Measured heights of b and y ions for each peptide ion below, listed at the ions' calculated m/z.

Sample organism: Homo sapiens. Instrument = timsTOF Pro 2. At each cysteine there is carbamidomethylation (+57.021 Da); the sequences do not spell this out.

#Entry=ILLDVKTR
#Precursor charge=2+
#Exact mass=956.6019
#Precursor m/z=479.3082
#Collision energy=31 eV
mass       Rel. Int.  label
227.18     195        b2
276.17     140        y2
404.26     124        y3
455.29     202        b4
503.33     499        y4
618.36     885        y5
731.44     1000       y6
844.53     549        y7

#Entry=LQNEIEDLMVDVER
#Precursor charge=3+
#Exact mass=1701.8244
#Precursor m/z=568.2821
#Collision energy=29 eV
mass       Rel. Int.  label
309.17     356        y5++
356.19     225        b3
403.23     353        y3
485.24     652        b4
518.26     1000       y4
598.32     463        b5
617.33     947        y5
727.36     156        b6
748.37     443        y6
842.39     406        b7
861.45     307        y7
955.47     246        b8
976.48     451        y8
1086.51    45         b9
1105.52    229        y9
1218.60    160        y10

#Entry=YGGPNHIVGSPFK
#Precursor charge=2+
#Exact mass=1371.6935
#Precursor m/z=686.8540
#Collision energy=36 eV
mass       Rel. Int.  label
294.18     888        y2
391.23     551        y3
478.27     755        y4
489.21     592        b5
535.29     235        y5
626.27     479        b6
634.36     735        y6
739.35     1000       b7
747.44     479        y7
838.42     796        b8
884.50     643        y8
895.44     377        b9
982.47     979        b10
998.54     684        y9
1079.53    326        b11
1095.59    521        y10
1152.62    214        y11
1226.60    531        b12

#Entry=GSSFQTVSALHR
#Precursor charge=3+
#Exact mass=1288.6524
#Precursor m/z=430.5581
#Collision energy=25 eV
mass       Rel. Int.  label
292.17     318        y5++
312.18     214        y2
392.23     336        y7++
425.26     307        y3
496.30     161        y4
507.22     311        b5
529.79     236        y9++
573.31     336        y10++
583.33     1000       y5
616.82     286        y11++
682.40     464        y6
707.34     157        b7
783.45     836        y7
911.51     282        y8
1058.57    43         y9

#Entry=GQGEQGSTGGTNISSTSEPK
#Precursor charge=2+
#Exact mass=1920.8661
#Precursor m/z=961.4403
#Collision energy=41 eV
mass       Rel. Int.  label
244.17     629        y2
373.21     472        y3
460.24     562        y4
557.23     382        b6
561.29     1000       y5
644.26     663        b7
648.32     641        y6
735.35     686        y7
745.31     371        b8
802.33     303        b9
848.44     146        y8
960.40     843        b11
962.48     832        y9
1063.53    449        y10
1120.55    663        y11
1177.57    596        y12
1187.53    506        b13
1278.62    483        y13
1365.65    292        y14
1422.67    506        y15
1678.72    382        b18

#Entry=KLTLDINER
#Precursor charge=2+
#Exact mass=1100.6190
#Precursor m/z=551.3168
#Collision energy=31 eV
mass       Rel. Int.  label
242.19     479        b2
418.20     497        y3
456.32     311        b4
531.29     407        y4
646.32     293        y5
759.40     497        y6
860.45     1000       y7
973.53     186        y8